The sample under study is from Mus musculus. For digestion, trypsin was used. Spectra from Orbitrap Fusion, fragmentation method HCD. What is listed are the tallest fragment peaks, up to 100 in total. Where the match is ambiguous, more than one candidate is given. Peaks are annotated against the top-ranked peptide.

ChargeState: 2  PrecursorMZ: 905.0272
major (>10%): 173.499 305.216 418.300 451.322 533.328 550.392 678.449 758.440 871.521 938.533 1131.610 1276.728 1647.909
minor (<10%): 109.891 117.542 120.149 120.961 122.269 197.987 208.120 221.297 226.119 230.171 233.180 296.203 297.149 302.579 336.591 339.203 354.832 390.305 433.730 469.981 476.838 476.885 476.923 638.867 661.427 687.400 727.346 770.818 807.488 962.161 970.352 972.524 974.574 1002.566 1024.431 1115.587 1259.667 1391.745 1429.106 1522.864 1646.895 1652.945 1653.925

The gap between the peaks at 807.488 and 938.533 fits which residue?
They sit 131.045 apart, and that matches methionine (M) (residue mass 131.040).

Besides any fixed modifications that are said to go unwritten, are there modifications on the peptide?
Yes, list a TMTpro tag on the N-terminus and a TMTpro tag on K11.

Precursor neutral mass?
1808.040 Da = 2 × (m/z − 1.00728).

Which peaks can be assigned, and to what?
533.328 b2 | 1276.728 y9 | 451.322 y1 | 418.300 b1 | 938.533 y5 | 678.449 y3 | 758.440 b5 | 305.216 cleaved tag | 550.392 y2 | 871.521 b6 | 1131.610 b8 | 390.305 a1 | 1259.667 b9 | 807.488 y4 | 1002.566 b7 | 339.203 int(PGAI) | 661.427 y3-NH3 | 1391.745 y10 | 687.400 b4 | 974.574 a7 | 638.867 y9++ | 226.119 int(PGA)

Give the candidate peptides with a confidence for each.
(tmtpro)-LDPGAIMEQVK(tmtpro)
Probability: 0.99